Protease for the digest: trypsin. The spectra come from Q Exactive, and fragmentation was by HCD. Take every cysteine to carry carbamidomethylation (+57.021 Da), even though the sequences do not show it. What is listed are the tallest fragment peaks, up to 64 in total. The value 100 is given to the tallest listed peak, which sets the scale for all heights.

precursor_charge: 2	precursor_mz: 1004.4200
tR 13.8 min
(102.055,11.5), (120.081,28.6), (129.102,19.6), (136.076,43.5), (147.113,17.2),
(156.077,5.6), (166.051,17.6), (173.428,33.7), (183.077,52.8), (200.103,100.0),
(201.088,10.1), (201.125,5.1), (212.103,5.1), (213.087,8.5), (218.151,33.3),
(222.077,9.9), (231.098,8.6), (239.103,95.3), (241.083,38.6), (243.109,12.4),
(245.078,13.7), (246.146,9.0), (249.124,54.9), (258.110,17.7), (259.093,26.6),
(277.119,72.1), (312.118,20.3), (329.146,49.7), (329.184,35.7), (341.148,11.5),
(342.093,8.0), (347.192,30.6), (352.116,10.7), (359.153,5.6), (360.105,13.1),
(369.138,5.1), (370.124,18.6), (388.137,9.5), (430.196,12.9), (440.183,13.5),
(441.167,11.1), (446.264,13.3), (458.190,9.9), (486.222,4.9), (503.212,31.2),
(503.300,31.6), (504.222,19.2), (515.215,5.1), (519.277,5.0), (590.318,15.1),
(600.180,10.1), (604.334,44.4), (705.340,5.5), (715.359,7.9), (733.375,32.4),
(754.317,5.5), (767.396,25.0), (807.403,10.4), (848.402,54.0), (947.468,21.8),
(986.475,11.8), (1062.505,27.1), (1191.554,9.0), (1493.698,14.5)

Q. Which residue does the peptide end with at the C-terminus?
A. K = lysine.

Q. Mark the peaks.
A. 147.11 y1+ +K | 218.15 y2+ +A | 347.19 y3+ +E | 446.26 y4+ +V | 604.33 y6+ +TG | 733.38 y7+ +E | 848.40 y8+ +D | 947.47 y9+ +V | 1062.51 y10+ +D | 1191.55 y11+ +E | 200.10 b2+ +AQ | 329.15 b3+ +E | 458.19 b4+ +E | 129.10 y1-H2O+ | 201.13 y2-NH3+ | 329.18 y3-H2O+ | 715.36 y7-H2O+ | 183.08 b2-NH3+ | 312.12 b3-NH3+ | 440.18 b4-H2O+ | 441.17 b4-NH3+ | 430.20 a4+ | 201.09 internal EA | 213.09 internal ET-H2O | 231.10 internal ET | 241.08 internal EE-H2O | 245.08 internal ED | 258.11 internal QE | 259.09 internal EE | 342.09 internal EDD-H2O | 360.11 internal EDD | 370.12 internal EEE-H2O | 388.14 internal EEE | 102.06 imm. E

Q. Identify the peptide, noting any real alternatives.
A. AQEEEDDEDVDETGVEAK
Certainty: 90%

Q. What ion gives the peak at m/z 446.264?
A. Peak m/z 446.264 -> y4+: the last 4 residues (VEAK), charge 1+.

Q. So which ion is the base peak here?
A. That peak, m/z 200.103, is b2+: the first 2 residues (AQ), charge 1+.

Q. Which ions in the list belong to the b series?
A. b2, b3 and b4.